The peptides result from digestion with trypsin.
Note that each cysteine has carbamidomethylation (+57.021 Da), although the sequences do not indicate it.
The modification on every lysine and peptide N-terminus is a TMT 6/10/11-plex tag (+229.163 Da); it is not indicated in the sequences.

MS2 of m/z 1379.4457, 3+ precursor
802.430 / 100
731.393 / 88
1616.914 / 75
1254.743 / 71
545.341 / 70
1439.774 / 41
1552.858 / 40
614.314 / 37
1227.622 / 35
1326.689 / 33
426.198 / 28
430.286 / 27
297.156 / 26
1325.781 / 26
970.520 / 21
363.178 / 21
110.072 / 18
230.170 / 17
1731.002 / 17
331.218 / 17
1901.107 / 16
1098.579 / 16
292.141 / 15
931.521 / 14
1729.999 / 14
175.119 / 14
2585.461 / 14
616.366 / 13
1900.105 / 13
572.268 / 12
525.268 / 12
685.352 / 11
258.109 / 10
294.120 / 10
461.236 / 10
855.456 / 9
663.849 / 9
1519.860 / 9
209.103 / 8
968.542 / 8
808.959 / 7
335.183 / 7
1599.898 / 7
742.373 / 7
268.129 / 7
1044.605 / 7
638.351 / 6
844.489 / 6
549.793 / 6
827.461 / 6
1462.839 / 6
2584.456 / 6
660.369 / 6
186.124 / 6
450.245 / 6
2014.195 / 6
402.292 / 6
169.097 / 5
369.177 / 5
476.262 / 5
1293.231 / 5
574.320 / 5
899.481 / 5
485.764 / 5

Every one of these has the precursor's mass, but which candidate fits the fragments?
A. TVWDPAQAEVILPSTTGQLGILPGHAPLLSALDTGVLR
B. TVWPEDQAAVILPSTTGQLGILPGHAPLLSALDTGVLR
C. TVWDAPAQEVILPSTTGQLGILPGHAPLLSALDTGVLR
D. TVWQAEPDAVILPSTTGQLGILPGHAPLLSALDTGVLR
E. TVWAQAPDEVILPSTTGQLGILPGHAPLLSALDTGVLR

C, which is TVWDAPAQEVILPSTTGQLGILPGHAPLLSALDTGVLR.

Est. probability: 0.99
Peak identities: 175.119 y1+ | 545.341 y5+ | 660.369 y6+ | 844.489 y8+ | 931.521 y9+ | 1044.605 y10+ | 1254.743 y12+ | 1325.781 y13+ | 1462.839 y14+ | 1519.860 y15+ | 1616.914 y16+ | 808.959 y16++ | 1729.999 y17+ | 1900.105 y19+ | 2584.456 y26+ | 331.218 b1+ | 430.286 b2+ | 616.366 b3+ | 731.393 b4+ | 802.430 b5+ | 899.481 b6+ | 970.520 b7+ | 1098.579 b8+ | 1227.622 b9+ | 1326.689 b10+ | 1439.774 b11+ | 1552.858 b12+ | 827.461 y8-NH3+ | 1599.898 y16-NH3+ | 402.292 a2+ | 169.097 int. AP | 209.103 int. HA | 258.109 int. QE | 292.141 int. PGH | 297.156 int. PAQ | 363.178 int. PGHA | 426.198 int. PAQE | 525.268 int. PAQEV | 572.268 int. PSTTGQ | 638.351 int. PAQEVI | 110.072 imm(H) | 230.170 cleaved tag | 1731.002 y17+ isotope | 1901.107 y19+ isotope | 2585.461 y26+ isotope